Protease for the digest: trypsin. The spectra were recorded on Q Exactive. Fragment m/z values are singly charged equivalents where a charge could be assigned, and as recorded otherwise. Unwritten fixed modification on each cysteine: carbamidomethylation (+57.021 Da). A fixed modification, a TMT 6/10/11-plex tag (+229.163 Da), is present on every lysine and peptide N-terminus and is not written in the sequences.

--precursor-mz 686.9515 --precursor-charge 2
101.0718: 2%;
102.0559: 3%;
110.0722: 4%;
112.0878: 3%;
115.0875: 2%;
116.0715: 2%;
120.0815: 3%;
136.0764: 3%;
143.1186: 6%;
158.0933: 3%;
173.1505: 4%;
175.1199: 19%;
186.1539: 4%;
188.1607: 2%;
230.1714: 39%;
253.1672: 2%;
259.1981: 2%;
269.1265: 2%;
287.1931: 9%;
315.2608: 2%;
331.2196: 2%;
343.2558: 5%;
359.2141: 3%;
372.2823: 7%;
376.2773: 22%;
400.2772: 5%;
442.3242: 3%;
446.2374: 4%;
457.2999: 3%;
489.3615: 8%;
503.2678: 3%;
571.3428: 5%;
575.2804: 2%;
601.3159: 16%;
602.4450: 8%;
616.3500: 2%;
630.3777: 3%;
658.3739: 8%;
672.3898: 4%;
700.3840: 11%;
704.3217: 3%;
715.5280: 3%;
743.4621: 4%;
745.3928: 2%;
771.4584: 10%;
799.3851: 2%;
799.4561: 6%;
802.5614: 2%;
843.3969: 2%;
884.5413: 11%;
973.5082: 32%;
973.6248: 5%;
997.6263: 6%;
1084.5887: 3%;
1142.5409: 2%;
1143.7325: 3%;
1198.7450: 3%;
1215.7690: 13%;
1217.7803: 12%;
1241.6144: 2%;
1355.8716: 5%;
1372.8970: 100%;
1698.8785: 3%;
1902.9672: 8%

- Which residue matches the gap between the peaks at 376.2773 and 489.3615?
  That is a gap of 113.0842, so it matches leucine or isoleucine (L/I) (residue mass 113.0841).

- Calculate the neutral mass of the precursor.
  1371.888 Da; that is (m/z − 1.00728) times 2.

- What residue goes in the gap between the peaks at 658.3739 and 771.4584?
  Gap of 113.0845 observed, consistent with residue mass 113.0841 for leucine or isoleucine (L/I).

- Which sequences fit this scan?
  #1 GIGNSILIK [99%]

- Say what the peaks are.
  230.17	whole tag
259.20	a(1)
287.19	b(1)
372.28	a(2)
376.28	y(1)
400.28	b(2)
457.30	b(3)
489.36	y(2)
571.34	b(4)
602.45	y(3)
630.38	a(5)
658.37	b(5)
715.53	y(4)
743.46	a(6)
771.46	b(6)
802.56	y(5)
884.54	b(7)
973.62	y(7)
997.63	b(8)
1372.90	precursor

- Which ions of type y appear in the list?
  y1, y2, y3, y4, y5 and y7.

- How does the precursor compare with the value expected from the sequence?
  The error is +2.1 ppm, given a calculated m/z of 686.9500.

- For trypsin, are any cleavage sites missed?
  Missed cleavages: none.